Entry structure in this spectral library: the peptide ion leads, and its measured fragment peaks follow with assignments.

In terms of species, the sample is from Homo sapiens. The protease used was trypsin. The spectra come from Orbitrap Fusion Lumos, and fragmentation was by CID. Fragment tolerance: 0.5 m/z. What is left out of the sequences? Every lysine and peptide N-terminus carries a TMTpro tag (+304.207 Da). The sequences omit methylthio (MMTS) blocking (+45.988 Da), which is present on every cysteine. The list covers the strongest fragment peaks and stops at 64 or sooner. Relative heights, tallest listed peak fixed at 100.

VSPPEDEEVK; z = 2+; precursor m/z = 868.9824
305.25:11
376.39:15 "a1"
404.28:47 "b1"
451.33:46 "y1"
473.40:8 "b2-H2O"
491.36:56 "b2"
550.36:13 "y2"
590.28:7
623.98:26 "y8^2"
631.30:7
661.34:9 "y3-H2O"
679.32:11 "y3"
754.29:12
769.55:7
783.60:8
786.57:7 "a5"
791.45:8 "y4-NH3"
796.16:13
797.43:9
798.40:8
808.46:34 "y4"
809.34:8 "y4 M+1"
814.56:13 "b5"
815.58:9 "b5 M+1"
820.28:8
825.11:8
829.11:7
829.91:12
831.02:8
833.39:20
835.58:7
836.57:21
837.51:18
845.19:7
847.19:9
847.86:13
851.24:43
852.35:14
857.35:8
859.89:65 "parent-H2O^2"
860.62:18
923.49:17 "y5"
929.49:35 "b6"
954.72:7
969.48:7
983.44:9
984.48:8
1014.68:7
1149.31:19
1187.48:30 "b8"
1246.62:100 "y8"
1247.66:26 "y8 M+1"
1286.65:45 "b9"
1287.73:9 "b9 M+1"
1333.66:100 "y9"
1334.73:28 "y9 M+1"
1433.63:8
1507.85:11
1576.77:28
1577.72:14
1580.80:38
1581.65:16
1582.77:41
1583.73:14
ID confidence: confident

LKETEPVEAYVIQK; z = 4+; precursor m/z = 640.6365
242.16:1
274.55:3
281.44:5
290.32:6
325.23:5
331.49:2
346.84:12 "y3^2"
388.24:2
396.35:3 "y4^2"
436.59:5
450.39:3
451.32:49 "y1"
452.27:8 "y1 M+1"
477.78:1
512.44:5
536.16:34
547.42:3
548.41:15
560.30:2
561.37:4 "y2-H2O"
562.33:7 "y2-NH3"
563.27:2 "y2-NH3 M+1"
564.20:4
578.44:2
579.35:46 "y2"
580.36:10 "y2 M+1"
581.42:3
590.53:49
591.43:2
596.60:4
605.42:6 "b5^2"
614.21:2
617.50:1
623.66:100
631.99:6
657.43:2
661.42:70
663.00:2
666.58:2
672.35:5
674.39:2
675.38:2 "y3-NH3"
692.41:21 "y3"
693.42:7 "y3 M+1"
694.39:1
695.34:1
703.75:8 "b7^2"
704.43:3
768.05:5 "b8^2"
791.42:4 "y4"
803.38:23 "b9^2"
804.07:21
810.41:3
836.80:2
845.92:32
885.14:45 "b10^2"
886.04:9
886.82:1
934.73:49 "b11^2"
935.59:15
950.94:5
991.27:9 "b12^2"
992.11:5
1007.99:7
ID confidence: confident